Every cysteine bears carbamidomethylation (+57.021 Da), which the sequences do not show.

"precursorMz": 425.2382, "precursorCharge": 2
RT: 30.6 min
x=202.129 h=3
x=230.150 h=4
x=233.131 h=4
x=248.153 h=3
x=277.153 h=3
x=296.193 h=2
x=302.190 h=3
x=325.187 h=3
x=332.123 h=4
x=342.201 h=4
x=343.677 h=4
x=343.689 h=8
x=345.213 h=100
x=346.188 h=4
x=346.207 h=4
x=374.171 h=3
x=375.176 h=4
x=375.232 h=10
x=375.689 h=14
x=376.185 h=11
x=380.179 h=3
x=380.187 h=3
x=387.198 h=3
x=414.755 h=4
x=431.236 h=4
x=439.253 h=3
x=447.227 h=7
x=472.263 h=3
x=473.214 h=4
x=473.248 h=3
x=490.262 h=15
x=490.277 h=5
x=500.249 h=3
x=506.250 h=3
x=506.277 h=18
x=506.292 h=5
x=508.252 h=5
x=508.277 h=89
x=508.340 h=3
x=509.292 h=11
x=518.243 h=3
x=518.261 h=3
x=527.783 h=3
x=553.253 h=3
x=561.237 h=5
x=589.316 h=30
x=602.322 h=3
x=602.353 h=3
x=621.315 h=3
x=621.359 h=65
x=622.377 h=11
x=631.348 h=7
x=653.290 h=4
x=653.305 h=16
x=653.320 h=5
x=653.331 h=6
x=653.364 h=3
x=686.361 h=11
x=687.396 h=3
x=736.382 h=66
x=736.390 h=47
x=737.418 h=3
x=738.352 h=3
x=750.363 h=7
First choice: LDIYPTK
Assignment confidence: almost certain
Not ruled out: nothing close
Modifications: none
Monoisotopic mass: 848.4644 Da
Mass error: -3.0 ppm
Share of listed intensity explained: 47%
Bonds covered: 5 of 6
Precursor neutral mass: 848.462 Da
Identified fragments:
230.150 y2-H2O
277.153 internal IY
342.201 b3
345.213 y3
490.262 y4-H2O
508.277 y4
602.322 b5
621.359 y5
736.390 y6

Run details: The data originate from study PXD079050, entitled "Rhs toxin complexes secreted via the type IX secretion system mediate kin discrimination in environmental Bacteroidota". Organism of origin: Chryseobacterium nematophagum. Proteolysis: trypsin. Run on timsTOF HT.